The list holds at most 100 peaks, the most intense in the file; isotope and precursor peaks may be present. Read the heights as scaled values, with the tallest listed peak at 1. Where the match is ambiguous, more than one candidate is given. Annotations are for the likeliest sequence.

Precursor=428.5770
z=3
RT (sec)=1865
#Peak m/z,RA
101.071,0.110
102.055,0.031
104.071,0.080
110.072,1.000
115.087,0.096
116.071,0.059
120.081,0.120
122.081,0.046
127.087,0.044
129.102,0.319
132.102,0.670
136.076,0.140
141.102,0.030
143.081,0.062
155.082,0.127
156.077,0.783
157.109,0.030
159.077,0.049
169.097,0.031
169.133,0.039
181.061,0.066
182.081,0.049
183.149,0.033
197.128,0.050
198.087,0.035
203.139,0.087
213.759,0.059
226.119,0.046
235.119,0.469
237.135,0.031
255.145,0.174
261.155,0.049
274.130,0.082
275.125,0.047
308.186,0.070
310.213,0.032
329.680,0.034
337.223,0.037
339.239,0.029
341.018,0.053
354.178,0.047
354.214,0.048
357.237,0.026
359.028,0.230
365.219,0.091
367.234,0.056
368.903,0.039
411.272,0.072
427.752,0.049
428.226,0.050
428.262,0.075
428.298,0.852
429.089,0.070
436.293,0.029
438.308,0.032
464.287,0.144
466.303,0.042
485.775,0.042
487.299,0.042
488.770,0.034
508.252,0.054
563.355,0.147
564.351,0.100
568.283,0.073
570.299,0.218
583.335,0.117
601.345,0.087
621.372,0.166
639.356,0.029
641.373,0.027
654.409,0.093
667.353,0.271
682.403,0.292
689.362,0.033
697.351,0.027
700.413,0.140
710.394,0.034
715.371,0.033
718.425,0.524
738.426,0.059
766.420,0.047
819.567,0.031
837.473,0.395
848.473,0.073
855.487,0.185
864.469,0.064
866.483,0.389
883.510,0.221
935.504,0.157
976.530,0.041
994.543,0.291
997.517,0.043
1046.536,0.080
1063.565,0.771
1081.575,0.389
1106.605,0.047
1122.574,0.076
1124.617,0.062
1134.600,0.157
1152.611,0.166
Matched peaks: 132.102 [y1 +L]; 203.139 [y2 +A]; 487.299 [b4]; 641.373 [b6 +PG]; 738.426 [b7 +P]; 866.483 [b9 +GA]; 994.543 [b10 +Q]; 1081.575 [b11 +S]; 1152.611 [b12 +A]; 848.473 [b9-H2O]; 976.530 [b10-H2O]; 488.770 [b10-H2O^2]; 1063.565 [b11-H2O]; 1134.600 [b12-H2O]; 1124.617 [a12]; 226.119 [internal PGA]; 354.178 [internal PGAQ]; 508.252 [internal PGPGAQ]; 101.071 [immonium Q]
ID: RTKTPGPGAQSAL (prob. 90%)
PTMs: none
Chemical formula: C54H94N18O18
Precursor error: +7.6 ppm
Cleavages seen: 7 of 12
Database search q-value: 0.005
Protein's organism: Homo sapiens
Precursor neutral mass: 1282.709 Da
Stretches of unproven order: R1-T4, P5-G6, G8-A9

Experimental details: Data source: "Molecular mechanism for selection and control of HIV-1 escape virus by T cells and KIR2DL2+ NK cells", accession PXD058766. The study covers Homo sapiens and Human immunodeficiency virus 1. The sample: strain: CD4.221-C*12:02; material: B lymphoblastoid cells; treatment: HIV-1 NL4-3 PolV472A infection; genotype: virus Pol V472A mutant; time: 3 days post infection; extract: HLA class I peptides (W6/32 immunoprecipitation); fraction: even fraction pool. Note that the peptides were measured with no protease digestion. Spectrometer: Q Exactive HF.